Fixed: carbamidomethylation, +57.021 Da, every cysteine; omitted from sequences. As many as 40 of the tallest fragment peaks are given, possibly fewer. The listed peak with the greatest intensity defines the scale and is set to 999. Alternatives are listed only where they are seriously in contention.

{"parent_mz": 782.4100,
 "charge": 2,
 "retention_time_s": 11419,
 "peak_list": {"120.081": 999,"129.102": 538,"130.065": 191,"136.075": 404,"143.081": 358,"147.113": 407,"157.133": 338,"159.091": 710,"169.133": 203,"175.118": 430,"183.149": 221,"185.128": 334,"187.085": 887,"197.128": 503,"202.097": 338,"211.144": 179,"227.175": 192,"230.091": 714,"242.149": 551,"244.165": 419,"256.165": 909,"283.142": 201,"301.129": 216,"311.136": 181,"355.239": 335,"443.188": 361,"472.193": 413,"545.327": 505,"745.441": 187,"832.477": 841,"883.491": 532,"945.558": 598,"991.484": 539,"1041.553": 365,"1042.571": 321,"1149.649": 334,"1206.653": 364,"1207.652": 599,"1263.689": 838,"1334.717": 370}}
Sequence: (+43.01)-WAGGGFLSTVGDLLK 99%
Mods: carbamylation on the N-terminus | Precursor error: -2.5 ppm | Protein: Serine beta-lactamase-like protein LACTB, mitochondrial (LACTB, P83111) | Position in protein: 395-409 | Taxon: Homo sapiens | Neutral mass: 1562.805 Da | Residues the ladder does not order: T9-V10, G11-L14
Marked peaks:
120.081 imm F
129.102 y1-H2O
147.113 y1
159.091 imm W
202.097 a1
227.175 internal-LL
230.091 b1
301.129 b2
472.193 b5
545.327 y5
745.441 y7
832.477 y8
945.558 y9
1149.649 y11
1263.689 y13
1334.717 y14

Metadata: The sample originates from Homo sapiens. The digesting enzyme was trypsin. Fragmentation type: HCD.